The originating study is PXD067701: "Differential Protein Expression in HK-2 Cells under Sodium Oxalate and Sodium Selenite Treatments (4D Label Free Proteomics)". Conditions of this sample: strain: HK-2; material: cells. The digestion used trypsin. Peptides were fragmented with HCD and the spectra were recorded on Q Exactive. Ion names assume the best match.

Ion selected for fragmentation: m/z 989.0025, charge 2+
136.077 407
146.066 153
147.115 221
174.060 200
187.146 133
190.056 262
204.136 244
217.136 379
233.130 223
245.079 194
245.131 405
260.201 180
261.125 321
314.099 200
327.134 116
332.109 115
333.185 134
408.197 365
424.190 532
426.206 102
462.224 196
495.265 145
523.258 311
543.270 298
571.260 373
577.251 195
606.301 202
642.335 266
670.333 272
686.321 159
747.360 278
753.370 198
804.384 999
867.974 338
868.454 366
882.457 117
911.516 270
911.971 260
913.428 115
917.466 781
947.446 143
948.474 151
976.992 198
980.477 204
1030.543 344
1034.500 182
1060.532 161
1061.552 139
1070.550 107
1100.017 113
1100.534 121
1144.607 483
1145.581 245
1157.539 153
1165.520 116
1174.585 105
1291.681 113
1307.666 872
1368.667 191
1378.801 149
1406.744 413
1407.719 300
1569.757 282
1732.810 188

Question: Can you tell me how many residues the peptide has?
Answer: Number of residues: 17.

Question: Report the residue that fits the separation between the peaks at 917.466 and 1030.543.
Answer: Observed 113.077, residue mass 113.084, matched to leucine or isoleucine (L/I).

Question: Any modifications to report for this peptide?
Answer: No modification to report.

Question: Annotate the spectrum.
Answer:
147.12,y1+ +K
204.14,y2+ +G
333.19,y3+ +E
462.22,y4+ +E
577.25,y5+ +D
747.36,y7+ +GL
804.38,y8+ +G
917.47,y9+ +I
1030.54,y10+ +I
1144.61,y11+ +N
1307.67,y12+ +Y
1406.74,y13+ +V
245.13,b2+ +FP
408.20,b3+ +Y
571.26,b4+ +Y
670.33,b5+ +V
947.45,b7+ +YN
1060.53,b8+ +I
217.14,a2+
543.27,a4+
642.34,a5+
980.48,parent-NH3++
233.13,PY-CO internal
245.08,DE internal
261.13,PY internal
424.19,PYY internal
426.21,YYV internal
523.26,PYYV internal
686.32,PYYVY internal
136.08,Y immonium

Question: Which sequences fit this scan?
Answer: FPYYVYNIIGGLDEEGK, 0.99

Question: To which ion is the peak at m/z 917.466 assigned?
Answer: Ion: y9+. m/z: 917.466. Corresponds to the last 9 residues (IGGLDEEGK), charge 1+.

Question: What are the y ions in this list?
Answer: y1, y2, y3, y4, y5, y7, y8, y9, y10, y11, y12 and y13.

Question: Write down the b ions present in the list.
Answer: b2, b3, b4, b5, b7 and b8.